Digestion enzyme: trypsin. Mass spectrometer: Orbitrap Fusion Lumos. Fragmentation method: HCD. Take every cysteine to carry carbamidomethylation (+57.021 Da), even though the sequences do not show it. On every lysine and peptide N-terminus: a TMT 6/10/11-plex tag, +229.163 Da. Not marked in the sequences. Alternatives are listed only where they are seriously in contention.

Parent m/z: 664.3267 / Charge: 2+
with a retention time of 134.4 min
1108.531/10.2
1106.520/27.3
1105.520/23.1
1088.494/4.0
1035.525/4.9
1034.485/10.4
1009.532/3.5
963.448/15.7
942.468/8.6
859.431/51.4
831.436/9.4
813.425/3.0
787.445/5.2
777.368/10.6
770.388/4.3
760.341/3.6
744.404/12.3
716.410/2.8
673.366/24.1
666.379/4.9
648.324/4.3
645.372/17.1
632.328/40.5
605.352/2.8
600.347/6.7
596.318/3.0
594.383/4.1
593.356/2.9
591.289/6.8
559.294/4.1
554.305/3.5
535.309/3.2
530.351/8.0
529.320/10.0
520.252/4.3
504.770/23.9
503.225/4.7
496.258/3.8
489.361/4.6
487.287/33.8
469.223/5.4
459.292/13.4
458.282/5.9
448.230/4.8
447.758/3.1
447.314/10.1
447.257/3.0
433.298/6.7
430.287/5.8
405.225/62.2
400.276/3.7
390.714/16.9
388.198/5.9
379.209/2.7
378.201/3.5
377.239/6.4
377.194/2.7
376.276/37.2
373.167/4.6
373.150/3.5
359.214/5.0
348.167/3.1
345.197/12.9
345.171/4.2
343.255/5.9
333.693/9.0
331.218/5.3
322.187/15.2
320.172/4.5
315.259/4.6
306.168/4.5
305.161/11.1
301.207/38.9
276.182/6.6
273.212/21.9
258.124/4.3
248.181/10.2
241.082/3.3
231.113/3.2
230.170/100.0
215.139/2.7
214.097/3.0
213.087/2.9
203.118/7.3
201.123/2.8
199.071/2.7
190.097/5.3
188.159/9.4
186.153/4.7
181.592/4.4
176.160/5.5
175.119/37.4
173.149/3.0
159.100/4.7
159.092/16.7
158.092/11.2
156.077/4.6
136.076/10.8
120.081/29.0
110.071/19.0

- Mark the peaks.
  120.081: Imm-F
158.092: y(1)-NH3
159.092: Imm-W
175.119: y(1)
230.170: intact tag
273.212: a(1)
301.207: b(1)
305.161: y(2)-NH3
322.187: y(2)
373.150: int(WAD)
405.225: y(3)-CH4SO
459.292: a(2)
469.223: y(3)
487.287: b(2)
520.252: y(4)-CH4SO
591.289: y(5)-CH4SO
632.328: prec-CH4SO++
645.372: a(3)
673.366: b(3)
716.410: a(4)
744.404: b(4)
777.368: y(6)-CH4SO
831.436: a(5)
859.431: b(5)
942.468: b(6)-CH4SO
963.448: y(7)-CH4SO

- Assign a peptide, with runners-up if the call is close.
  AWWADM(ox)FR
Certainty: 0.99

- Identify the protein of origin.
  Neutral alpha-glucosidase AB (GANAB, P79403), residues 519 to 526 (not unique: other genes encoding it, 4).